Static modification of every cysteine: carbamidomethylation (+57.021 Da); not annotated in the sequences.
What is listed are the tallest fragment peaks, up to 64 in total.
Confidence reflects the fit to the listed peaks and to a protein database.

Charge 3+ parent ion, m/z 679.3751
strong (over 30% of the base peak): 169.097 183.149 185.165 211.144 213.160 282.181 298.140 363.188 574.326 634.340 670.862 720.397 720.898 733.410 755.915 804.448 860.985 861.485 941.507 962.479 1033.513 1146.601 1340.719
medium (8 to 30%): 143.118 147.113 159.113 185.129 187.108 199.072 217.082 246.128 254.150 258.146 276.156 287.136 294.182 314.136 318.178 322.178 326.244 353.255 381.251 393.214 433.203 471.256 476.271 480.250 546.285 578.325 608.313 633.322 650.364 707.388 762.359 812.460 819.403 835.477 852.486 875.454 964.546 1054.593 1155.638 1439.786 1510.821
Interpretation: VSEPLAVGQTIHAVGTLSEK (99%)
Elemental formula: C89H150N24O30
Calculated monoisotopic mass: 2035.0950 Da
Precursor error: +4.2 ppm
Matched intensity: 70%
Bond coverage: 16 of 19
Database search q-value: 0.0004
Stretches of unproven order: V1-S2, G8-Q9, G15-T16
Assigned peaks: y1 = 147.113, a2 = 159.113, b2-H2O = 169.097, internal PL-CO = 183.149, internal LA = 185.129, b2 = 187.108, internal SE-H2O = 199.072, internal PL = 211.144, internal SE = 217.082, y2-H2O = 258.146, y2 = 276.156, internal PLA = 282.181, internal GQT = 287.136, b3-H2O = 298.140, internal SEP = 314.136, y3 = 363.188, internal PLAV = 381.251, y9++ = 471.256, y4 = 476.271, y17+++ = 574.326, y11++ = 578.325, y6 = 634.340, y13++ = 670.862, y14++ = 720.397, y14++ iso1 = 720.898, y7 = 733.410, y15++ = 755.915, y8 = 804.448, y16++ = 812.460, y17++ = 860.985, y17++ iso1 = 861.485, y9 = 941.507, y10 = 1054.593, y11 = 1155.638, y13 = 1340.719, y14 = 1439.786, y15 = 1510.821

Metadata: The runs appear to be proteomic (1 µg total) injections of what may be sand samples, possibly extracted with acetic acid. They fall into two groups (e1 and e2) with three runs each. The peptides come from proteins digested with trypsin. Fragmentation type: HCD.